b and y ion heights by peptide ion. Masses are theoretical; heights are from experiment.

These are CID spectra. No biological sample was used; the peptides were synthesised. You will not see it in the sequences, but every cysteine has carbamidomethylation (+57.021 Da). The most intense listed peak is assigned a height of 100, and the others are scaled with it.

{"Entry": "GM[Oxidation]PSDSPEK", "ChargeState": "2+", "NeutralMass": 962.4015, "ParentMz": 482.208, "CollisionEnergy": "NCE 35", "mz_values": [147.113,205.064,276.155,288.137,302.117,331.653,373.208,380.180,389.149,460.240,504.176,575.267,591.208,662.299,759.352,817.303,906.387], "intensity_values": [1,22,1,1,1,1,1,12,1,4,2,1,1,1,100,1,1], "ann": ["y1+","b2+","y2+","y5++","b3+","y6++","y3+","y7++","b4+","y4+","b5+","y5+","b6+","y6+","y7+","b8+","y8+"]}

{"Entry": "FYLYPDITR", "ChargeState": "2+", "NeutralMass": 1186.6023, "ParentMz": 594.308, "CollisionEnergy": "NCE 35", "mz_values": [175.119,252.642,276.167,301.169,311.139,382.701,389.251,424.223,439.243,504.278,520.774,587.286,601.330,684.339,764.394,799.366,877.478,912.450,1013.498,1040.541], "intensity_values": [1,1,1,1,59,1,6,51,2,2,2,1,100,1,73,1,91,1,1,2], "ann": ["y1+","y4++","y2+","y5++","b2+","y6++","y3+","b3+","y7++","y4+","y8++","b4+","y5+","b5+","y6+","b6+","y7+","b7+","b8+","y8+"]}

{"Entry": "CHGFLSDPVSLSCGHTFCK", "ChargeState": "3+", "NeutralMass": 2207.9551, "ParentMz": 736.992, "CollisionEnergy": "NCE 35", "mz_values": [251.597,278.133,298.097,307.143,308.139,346.663,351.655,355.118,375.174,409.169,454.212,455.189,457.695,498.705,502.187,507.229,550.745,555.247,555.260,598.763,607.287,615.271,648.297,650.803,692.318,696.824,702.303,749.340,754.337,759.329,797.853,817.330,827.859,854.395,909.371,914.383,927.929,951.917,956.440,996.403,1013.451,1024.969,1031.932,1100.483,1109.487,1196.519,1213.567,1295.587,1392.640,1517.651,1594.699], "intensity_values": [1,1,23,3,1,2,1,6,2,2,6,6,6,16,7,5,3,16,16,11,3,14,4,6,12,55,10,7,5,2,15,27,6,35,15,1,15,4,100,31,11,1,8,6,6,17,6,1,5,1,1], "ann": ["b4++","y4++","b2+","y2+","b5++","y5++","b6++","b3+","y6++","b7++","y3+","y7++","b8++","y8++","b4+","b9++","b10++","y9++","y4+","y10++","b11++","b5+","y11++","b12++","y5+","y12++","b6+","y6+","y13++","b14++","y14++","b7+","b15++","y15++","y7+","b8+","y16++","b17++","y17++","y8+","b9+","y18++","b18++","b10+","y9+","y10+","b11+","y11+","y12+","b14+","y14+"]}

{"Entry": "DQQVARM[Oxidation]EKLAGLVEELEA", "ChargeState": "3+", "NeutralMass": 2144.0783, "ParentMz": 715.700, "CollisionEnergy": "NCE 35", "mz_values": [219.098,244.093,332.182,349.683,372.151,423.200,461.224,471.220,542.257,551.769,586.332,590.267,608.311,643.830,650.853,672.340,689.335,698.358,724.371,728.882,802.419,802.422,837.940,842.938,845.393,859.441,887.474,930.478,951.504,964.001,974.436,1015.533,1028.523,1043.562,1102.531,1171.657,1215.615,1286.652,1300.699,1343.674,1456.758,1555.826,1603.836,1684.869], "intensity_values": [2,1,2,1,3,1,2,4,2,2,3,6,3,62,6,20,10,35,1,23,3,3,6,13,3,5,3,2,4,100,2,2,8,1,1,1,1,1,1,1,1,1,1,1], "ann": ["y2+","b2+","y3+","b6++","b3+","b7++","y4+","b4+","b5+","b9++","y11++","y5+","b10++","b11++","y12++","b12++","y6+","b6+","y13++","b13++","y7+","y14++","y15++","b15++","b7+","y8+","y16++","y9+","y17++","b17++","b8+","y18++","b18++","y10+","b9+","y11+","b10+","b11+","y12+","b12+","b13+","b14+","y14+","b15+"]}

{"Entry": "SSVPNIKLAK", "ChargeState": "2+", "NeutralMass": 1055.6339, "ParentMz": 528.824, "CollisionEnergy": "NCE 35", "mz_values": [175.071,218.150,274.140,331.234,343.732,371.193,392.258,420.253,441.792,459.329,485.235,485.308,572.413,598.320,686.456,726.414,783.509,839.499,882.577,910.536,969.609], "intensity_values": [4,2,3,2,1,1,55,1,18,5,8,8,3,3,5,1,100,3,5,7,1], "ann": ["b2+","y2+","b3+","y3+","y6++","b4+","y7++","b8++","y8++","y4+","b5+","y9++","y5+","b6+","y6+","b7+","y7+","b8+","y8+","b9+","y9+"]}

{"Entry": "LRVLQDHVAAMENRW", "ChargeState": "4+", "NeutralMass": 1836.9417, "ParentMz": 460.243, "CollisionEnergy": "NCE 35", "mz_values": [181.103,205.097,238.124,241.676,288.168,302.646,305.705,321.191,344.870,361.198,363.219,368.166,368.549,369.261,403.684,410.189,412.229,439.203,475.241,481.283,482.345,490.570,516.801,523.593,545.291,552.320,557.267,575.627,604.284,610.404,617.840,678.809,682.361,725.430,735.324,735.351,806.361,862.936], "intensity_values": [1,2,2,1,1,4,1,1,1,3,1,8,8,1,1,1,3,4,27,1,1,1,8,1,13,100,1,1,31,1,61,1,7,1,1,1,1,1], "ann": ["y2++","y1+","y3++","b4++","b7+++","y4++","b5++","b8+++","b9+++","y2+","b6++","y5++","b10+++","b3+","y6++","y10+++","b11+++","y7++","y3+","b8++","b4+","y12+++","b9++","y13+++","b14+++","b10++","y9++","y14+++","y4+","b5+","b11++","y11++","b12++","b6+","y5+","y12++","y6+","y14++"]}

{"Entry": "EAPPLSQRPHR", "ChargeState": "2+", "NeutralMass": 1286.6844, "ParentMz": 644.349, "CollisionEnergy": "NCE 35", "mz_values": [201.087,298.140,312.178,347.199,390.715,395.193,409.231,495.783,508.277,544.310,565.332,579.828,595.309,693.390,723.367,780.422,879.468,893.506,976.521,990.559,1087.612,1113.580,1158.649], "intensity_values": [1,1,1,1,1,1,15,1,1,27,3,100,2,1,1,1,10,1,1,1,1,25,1], "ann": ["b2+","b3+","y2+","y5++","y6++","b4+","y3+","y8++","b5+","y9++","y4+","y10++","b6+","y5+","b7+","y6+","b8+","y7+","b9+","y8+","y9+","b10+","y10+"]}

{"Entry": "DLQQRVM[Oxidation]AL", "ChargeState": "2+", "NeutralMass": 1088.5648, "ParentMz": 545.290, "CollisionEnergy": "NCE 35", "mz_values": [203.139,229.118,303.176,350.174,357.177,367.205,370.706,431.234,444.224,449.243,479.742,485.235,487.776,605.344,641.337,733.403,740.405,861.461,887.440,958.477], "intensity_values": [24,10,1,43,10,1,2,52,37,21,100,7,8,23,25,34,55,13,55,4], "ann": ["y2+","b2+","y5++","y3+","b3+","y6++","b6++","y7++","b7++","y4+","b8++","b4+","y8++","y5+","b5+","y6+","b6+","y7+","b7+","b8+"]}

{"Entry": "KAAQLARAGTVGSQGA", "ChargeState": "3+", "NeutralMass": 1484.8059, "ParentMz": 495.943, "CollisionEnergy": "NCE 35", "mz_values": [147.076,200.121,200.139,271.176,275.135,292.182,362.167,370.232,399.235,405.751,419.188,434.262,452.236,487.754,512.319,518.257,534.320,544.296,562.830,583.356,606.346,608.326,619.305,643.844,670.376,676.326,698.886,739.457,747.363,810.494,867.516,903.464,968.564,974.501,1067.632,1087.585,1211.686], "intensity_values": [6,1,1,1,3,1,2,4,1,1,6,2,1,8,1,2,19,1,20,1,33,1,3,2,100,1,33,1,1,1,1,1,1,1,1,1,1], "ann": ["y2+","b4++","b2+","b3+","y3+","b6++","y4+","b7++","b4+","b8++","y5+","b9++","y10++","y11++","b5+","y6+","b11++","y12++","b12++","b6+","b13++","y13++","y7+","y14++","b14++","y8+","b15++","b7+","y9+","b8+","b9+","y10+","b10+","y11+","b11+","y12+","b13+"]}

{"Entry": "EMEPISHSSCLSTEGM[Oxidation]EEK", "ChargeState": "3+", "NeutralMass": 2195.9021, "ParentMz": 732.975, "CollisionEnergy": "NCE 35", "mz_values": [261.090,276.155,305.131,369.652,390.133,405.198,420.176,456.200,463.692,487.186,520.234,552.233,579.731,600.250,600.270,609.255,636.273,679.789,687.282,687.302,730.313,738.297,755.811,794.835,799.327,823.345,824.361,839.345,855.869,896.863,904.396,911.393,926.377,961.384,968.917,998.425,1025.906,1034.437,1039.461,1158.455,1199.492,1271.539,1286.524,1358.572,1373.556], "intensity_values": [3,6,1,2,8,6,11,7,10,2,5,9,13,23,23,100,36,40,10,10,1,10,4,42,12,12,5,69,3,7,91,2,65,8,36,4,22,3,14,3,2,6,1,1,1], "ann": ["b2+","y2+","y5++","y6++","b3+","y3+","y7++","b8++","y8++","b4+","y9++","y4+","b10++","y10++","b5+","y5+","b11++","b12++","y12++","b6+","b13++","y6+","y13++","b14++","y14++","b15++","b7+","y7+","y15++","b16++","y16++","b8+","y8+","b17++","y17++","b9+","b18++","y18++","y9+","b10+","y10+","b11+","y11+","b12+","y12+"]}

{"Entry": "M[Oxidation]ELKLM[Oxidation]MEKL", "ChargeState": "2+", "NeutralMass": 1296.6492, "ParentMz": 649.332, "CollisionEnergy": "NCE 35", "mz_values": [260.197,277.085,316.178,334.161,389.239,390.169,455.216,511.293,518.264,520.280,583.785,631.348,667.315,778.384,780.399,908.494,909.424,1021.578,1038.467,1150.621,1166.562], "intensity_values": [8,9,2,3,7,9,4,7,64,5,34,100,4,4,6,6,5,5,20,1,2], "ann": ["y2+","b2+","b5++","y5++","y3+","b3+","b7++","y8++","b4+","y4+","b9++","b5+","y5+","b6+","y6+","y7+","b7+","y8+","b8+","y9+","b9+"]}

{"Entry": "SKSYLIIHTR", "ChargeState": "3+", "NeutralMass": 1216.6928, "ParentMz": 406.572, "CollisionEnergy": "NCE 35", "mz_values": [152.087,175.119,207.116,216.134,263.658,276.167,290.160,303.166,320.200,346.703,376.742,403.245,413.226,458.274,466.230,471.774,501.790,522.298,526.310,579.314,639.394,692.398,752.478,805.482,915.541,942.541,1002.573], "intensity_values": [1,6,16,25,14,20,1,3,10,2,17,1,46,20,4,8,100,5,67,21,22,23,7,3,1,1,1], "ann": ["b3++","y1+","y3++","b2+","y4++","y2+","b5++","b3+","y5++","b6++","y6++","b7++","y3+","y7++","b4+","b8++","y8++","b9++","y4+","b5+","y5+","b6+","y6+","b7+","y7+","b8+","y8+"]}